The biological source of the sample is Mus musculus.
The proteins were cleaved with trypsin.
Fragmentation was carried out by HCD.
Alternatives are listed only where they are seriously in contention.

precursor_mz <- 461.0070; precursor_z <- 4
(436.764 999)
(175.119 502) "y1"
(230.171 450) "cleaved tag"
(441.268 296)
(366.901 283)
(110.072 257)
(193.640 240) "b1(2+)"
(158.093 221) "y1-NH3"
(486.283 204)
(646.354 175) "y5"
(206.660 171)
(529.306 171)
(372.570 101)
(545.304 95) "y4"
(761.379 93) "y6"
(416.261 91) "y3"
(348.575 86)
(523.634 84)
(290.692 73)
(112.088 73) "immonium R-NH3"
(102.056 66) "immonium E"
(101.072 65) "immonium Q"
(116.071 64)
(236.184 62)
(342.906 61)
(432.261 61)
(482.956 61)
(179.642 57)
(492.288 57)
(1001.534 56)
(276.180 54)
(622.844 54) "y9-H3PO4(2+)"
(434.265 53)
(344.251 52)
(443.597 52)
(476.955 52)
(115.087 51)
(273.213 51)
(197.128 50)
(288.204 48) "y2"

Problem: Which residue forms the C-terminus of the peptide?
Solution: Residue: arginine (R).

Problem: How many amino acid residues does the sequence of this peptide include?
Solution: The peptide is 11 residues long.

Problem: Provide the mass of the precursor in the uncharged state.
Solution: 1839.999 Da, calculated as (m/z − 1.00728) × 4.

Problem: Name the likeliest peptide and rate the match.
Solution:
1) [+229.1629]-RLS[+79.9663]GK[+229.1629]DTEQIR (99%)

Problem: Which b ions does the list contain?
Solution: b1.

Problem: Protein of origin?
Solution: Suppressor of fused homolog (Sufu, Q9Z0P7), residues 299 to 309.

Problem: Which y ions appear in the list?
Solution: y1, y2, y3, y4, y5 and y6.

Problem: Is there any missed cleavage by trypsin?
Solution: n = 2; after R1 and K5.